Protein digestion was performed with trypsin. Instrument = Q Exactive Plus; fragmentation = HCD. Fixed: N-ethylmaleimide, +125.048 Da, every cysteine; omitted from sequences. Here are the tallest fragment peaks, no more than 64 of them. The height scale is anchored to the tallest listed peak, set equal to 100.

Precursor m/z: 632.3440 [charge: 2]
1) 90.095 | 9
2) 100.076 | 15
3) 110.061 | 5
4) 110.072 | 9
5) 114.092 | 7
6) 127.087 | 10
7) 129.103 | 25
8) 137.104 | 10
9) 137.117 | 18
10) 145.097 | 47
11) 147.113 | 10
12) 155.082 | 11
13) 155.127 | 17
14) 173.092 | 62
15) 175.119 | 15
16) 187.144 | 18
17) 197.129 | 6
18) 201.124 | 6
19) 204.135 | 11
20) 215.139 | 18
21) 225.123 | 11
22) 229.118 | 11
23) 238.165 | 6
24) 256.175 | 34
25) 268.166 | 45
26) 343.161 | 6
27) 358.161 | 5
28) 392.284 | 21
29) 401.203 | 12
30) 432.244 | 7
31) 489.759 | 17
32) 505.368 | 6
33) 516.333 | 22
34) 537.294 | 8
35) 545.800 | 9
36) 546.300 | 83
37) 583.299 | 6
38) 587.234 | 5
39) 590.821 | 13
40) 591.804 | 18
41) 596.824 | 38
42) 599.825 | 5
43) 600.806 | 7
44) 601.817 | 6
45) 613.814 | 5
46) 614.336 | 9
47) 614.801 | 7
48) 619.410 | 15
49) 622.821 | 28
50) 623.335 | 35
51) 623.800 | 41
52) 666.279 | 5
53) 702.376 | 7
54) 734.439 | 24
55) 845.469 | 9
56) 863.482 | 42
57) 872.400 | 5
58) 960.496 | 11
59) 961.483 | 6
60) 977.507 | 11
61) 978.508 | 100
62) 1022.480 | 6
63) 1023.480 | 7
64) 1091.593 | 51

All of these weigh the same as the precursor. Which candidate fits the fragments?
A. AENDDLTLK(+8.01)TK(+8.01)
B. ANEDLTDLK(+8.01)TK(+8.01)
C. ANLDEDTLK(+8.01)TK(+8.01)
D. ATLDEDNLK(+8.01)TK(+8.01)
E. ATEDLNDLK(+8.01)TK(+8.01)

D: ATLDEDNLK(+8.01)TK(+8.01).

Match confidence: 99%
Peaks accounted for: y1-H2O+ 137.117 | a2+ 145.097 | b2-H2O+ 155.082 | y1+ 155.127 | b2+ 173.092 | int(TL-CO) 187.144 | int(TL-H2O) 197.129 | int(LD-CO) 201.124 | int(TL) 215.139 | int(LD) 229.118 | y2-H2O+ 238.165 | y2+ 256.175 | b3-H2O+ 268.166 | int(DNL) 343.161 | int(LDE) 358.161 | y3+ 392.284 | b4+ 401.203 | y7++ 432.244 | y8++ 489.759 | y4+ 505.368 | y9-H2O++ 537.294 | y9++ 546.300 | y10++ 596.824 | y5+ 619.410 | precursor-H2O++ 623.335 | y6+ 734.439 | y7-H2O+ 845.469 | y7+ 863.482 | b8+ 872.400 | y8-H2O+ 960.496 | y8-NH3+ 961.483 | y8+ 978.508 | y9+ 1091.593